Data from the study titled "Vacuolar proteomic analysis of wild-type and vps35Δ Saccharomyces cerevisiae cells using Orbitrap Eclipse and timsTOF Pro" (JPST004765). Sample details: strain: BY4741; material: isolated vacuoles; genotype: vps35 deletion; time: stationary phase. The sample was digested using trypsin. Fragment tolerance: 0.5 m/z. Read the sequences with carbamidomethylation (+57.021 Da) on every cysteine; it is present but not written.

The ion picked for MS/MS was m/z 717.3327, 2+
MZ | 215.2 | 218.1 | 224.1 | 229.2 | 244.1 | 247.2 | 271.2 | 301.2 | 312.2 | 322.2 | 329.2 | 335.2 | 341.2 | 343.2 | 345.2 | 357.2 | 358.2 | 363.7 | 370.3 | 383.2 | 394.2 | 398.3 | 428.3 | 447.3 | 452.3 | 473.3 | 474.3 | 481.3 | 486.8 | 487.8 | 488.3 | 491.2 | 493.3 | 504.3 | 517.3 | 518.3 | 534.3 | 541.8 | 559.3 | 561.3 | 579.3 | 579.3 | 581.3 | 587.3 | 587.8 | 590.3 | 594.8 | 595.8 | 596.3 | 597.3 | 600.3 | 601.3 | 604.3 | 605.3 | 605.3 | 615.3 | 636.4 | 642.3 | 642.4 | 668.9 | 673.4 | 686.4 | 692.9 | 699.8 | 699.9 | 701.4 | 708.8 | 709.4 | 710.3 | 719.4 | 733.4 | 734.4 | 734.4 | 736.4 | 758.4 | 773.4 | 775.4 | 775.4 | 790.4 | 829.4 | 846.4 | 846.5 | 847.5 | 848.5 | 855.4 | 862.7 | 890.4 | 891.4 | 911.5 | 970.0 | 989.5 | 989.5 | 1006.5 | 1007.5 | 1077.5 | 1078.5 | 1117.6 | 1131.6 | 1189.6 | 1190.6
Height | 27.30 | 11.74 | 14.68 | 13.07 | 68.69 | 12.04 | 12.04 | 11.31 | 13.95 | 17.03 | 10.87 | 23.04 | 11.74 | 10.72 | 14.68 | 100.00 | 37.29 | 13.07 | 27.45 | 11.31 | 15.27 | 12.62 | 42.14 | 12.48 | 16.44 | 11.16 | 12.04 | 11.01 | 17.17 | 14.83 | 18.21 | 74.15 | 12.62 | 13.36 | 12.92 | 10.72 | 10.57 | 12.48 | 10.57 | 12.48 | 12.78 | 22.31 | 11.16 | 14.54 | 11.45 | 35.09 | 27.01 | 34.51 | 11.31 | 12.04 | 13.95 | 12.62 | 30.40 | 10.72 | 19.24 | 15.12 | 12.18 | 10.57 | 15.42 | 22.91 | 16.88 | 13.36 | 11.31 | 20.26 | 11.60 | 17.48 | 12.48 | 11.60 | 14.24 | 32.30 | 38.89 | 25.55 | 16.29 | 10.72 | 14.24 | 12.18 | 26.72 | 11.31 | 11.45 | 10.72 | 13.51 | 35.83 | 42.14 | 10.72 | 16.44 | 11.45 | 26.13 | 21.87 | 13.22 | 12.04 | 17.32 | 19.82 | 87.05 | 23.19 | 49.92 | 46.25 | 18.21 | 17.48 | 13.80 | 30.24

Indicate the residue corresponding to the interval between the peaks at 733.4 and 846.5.
A residue mass of 113.1, that of leucine or isoleucine (L/I), matches the observed gap of 113.1.

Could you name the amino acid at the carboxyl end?
That is lysine (K).

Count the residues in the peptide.
Residues: 12.

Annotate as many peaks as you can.
y4 = 491.2, y5 = 604.3, y6 = 733.4, y7 = 846.5, y8 = 1006.5, y9 = 1077.5, y10 = 1190.6, y10^2+ = 595.8, b2 = 244.1, b3 = 357.2, b4 = 428.3, b6 = 701.4, y4-NH3 = 474.3, y7-NH3 = 829.4, y8-NH3 = 989.5, a3 = 329.2, y5 iso1 = 605.3, y8 iso1 = 1007.5

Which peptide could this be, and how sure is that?
NEIACLEINDDK (99%)